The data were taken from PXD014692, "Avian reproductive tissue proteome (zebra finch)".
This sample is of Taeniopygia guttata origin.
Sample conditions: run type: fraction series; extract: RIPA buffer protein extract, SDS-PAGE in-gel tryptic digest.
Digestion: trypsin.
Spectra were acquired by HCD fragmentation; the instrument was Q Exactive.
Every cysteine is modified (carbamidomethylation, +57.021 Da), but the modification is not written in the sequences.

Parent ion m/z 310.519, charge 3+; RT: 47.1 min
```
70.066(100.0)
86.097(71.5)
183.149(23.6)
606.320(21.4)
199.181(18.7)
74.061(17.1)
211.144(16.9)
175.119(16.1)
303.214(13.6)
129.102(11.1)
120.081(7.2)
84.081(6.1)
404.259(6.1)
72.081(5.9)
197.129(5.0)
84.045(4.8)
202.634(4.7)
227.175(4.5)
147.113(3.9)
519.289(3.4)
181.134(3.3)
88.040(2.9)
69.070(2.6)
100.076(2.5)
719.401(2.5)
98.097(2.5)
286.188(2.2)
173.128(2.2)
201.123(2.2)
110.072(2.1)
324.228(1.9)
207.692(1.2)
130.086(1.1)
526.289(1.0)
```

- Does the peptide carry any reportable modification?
  No, there is none to report.

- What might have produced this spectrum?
  PLISDTKR (99%)

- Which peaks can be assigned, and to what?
  70.066 [imm P], 74.061 [imm T], 84.081 [imm K-NH3], 86.097 [imm L/I], 88.040 [imm D], 173.128 [int. IS-CO], 175.119 [y1], 183.149 [a2], 199.181 [int. LI-CO], 201.123 [int. IS], 202.634 [y3++], 211.144 [b2], 227.175 [int. LI], 286.188 [y2-NH3], 303.214 [y2], 324.228 [b3], 404.259 [y3], 519.289 [y4], 526.289 [b5], 606.320 [y5], 719.401 [y6]

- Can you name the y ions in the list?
  y1, y2, y3, y4, y5 and y6.

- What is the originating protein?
  thioredoxin-dependent peroxiredoxin (B5G0M4), residues 103 to 110; it is shared, with other genes numbering 5.

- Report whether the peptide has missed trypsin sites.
  Missed sites: 1, after K7.

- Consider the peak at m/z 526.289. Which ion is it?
  m/z 526.289 is b5: the first 5 residues (PLISD), charge 1+.